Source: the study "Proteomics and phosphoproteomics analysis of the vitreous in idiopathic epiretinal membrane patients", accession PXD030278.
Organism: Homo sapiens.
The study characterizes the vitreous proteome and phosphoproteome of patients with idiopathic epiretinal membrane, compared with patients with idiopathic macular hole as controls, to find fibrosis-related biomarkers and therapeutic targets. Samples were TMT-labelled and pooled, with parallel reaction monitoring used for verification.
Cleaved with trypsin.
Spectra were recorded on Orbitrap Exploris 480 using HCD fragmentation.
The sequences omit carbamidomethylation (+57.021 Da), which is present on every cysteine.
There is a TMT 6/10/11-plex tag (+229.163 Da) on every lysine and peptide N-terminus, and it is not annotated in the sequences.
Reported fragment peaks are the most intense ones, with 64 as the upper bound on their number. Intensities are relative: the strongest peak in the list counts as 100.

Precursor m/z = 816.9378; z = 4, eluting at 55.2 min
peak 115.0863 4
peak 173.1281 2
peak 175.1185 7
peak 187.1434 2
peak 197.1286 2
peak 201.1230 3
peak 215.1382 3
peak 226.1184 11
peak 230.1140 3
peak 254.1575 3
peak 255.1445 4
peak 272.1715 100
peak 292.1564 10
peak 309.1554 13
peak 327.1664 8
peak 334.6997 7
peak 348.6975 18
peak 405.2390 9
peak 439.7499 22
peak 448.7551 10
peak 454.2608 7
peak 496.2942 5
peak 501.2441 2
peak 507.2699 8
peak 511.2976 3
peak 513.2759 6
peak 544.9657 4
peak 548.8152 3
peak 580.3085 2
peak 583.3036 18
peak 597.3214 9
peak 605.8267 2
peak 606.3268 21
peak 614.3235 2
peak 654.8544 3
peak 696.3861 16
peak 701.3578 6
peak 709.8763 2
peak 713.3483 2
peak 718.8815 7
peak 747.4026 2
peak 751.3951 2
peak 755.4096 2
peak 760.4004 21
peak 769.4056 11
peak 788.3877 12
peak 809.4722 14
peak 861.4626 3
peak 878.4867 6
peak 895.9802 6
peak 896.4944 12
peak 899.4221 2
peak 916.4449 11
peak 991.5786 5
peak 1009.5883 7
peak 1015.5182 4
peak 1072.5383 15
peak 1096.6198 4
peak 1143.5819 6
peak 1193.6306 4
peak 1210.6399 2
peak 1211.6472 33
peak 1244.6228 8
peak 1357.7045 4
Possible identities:
#1 SHEILSISDPQTLASVLTAGVQSSLNDPR [near certain, 99%]
Mods: only the fixed ones; Formula: C137[13C]4H235N38[15N]O49; Precursor mass error: +0.6 ppm; Intensity explained: 89%; Bond coverage: 24 of 28; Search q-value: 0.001; Source protein: Retinol-binding protein 3 (RBP3, P10745); Residues: 58-86; Taxon: Homo sapiens; Residues the ladder does not order: S1-H2, L13-A14, S15-V16, N26-D27
Fragment annotation: int(LS-CO) 173.1281; y1 175.1185; int(TL-CO) 187.1434; int(TL-H2O) 197.1286; int(LS) 201.1230; int(TL) 215.1382; int(PQ) 226.1184; int(QT) 230.1140; y2-NH3 255.1445; y2 272.1715; b3++ 292.1564; int(PQT-H2O) 309.1554; int(PQT) 327.1664; b4++ 348.6975; b5++ 405.2390; b6-H2O++ 439.7499; b6++ 448.7551; b2 454.2608; b7-H2O++ 496.2942; y4 501.2441; b8++ 548.8152; b3 583.3036; b9-H2O++ 597.3214; b9++ 606.3268; y5 614.3235; b10++ 654.8544; b4 696.3861; y6 701.3578; b11-H2O++ 709.8763; b11++ 718.8815; b12-H2O++ 760.4004; b12++ 769.4056; y7 788.3877; b5 809.4722; b14++ 861.4626; b6-H2O 878.4867; b15-H2O++ 895.9802; y8-NH3 899.4221; y8 916.4449; b7-H2O 991.5786; b7 1009.5883; y9 1015.5182; y10 1072.5383; b8 1096.6198; y11 1143.5819; b9-H2O 1193.6306; b9 1211.6472; y12 1244.6228; y13 1357.7045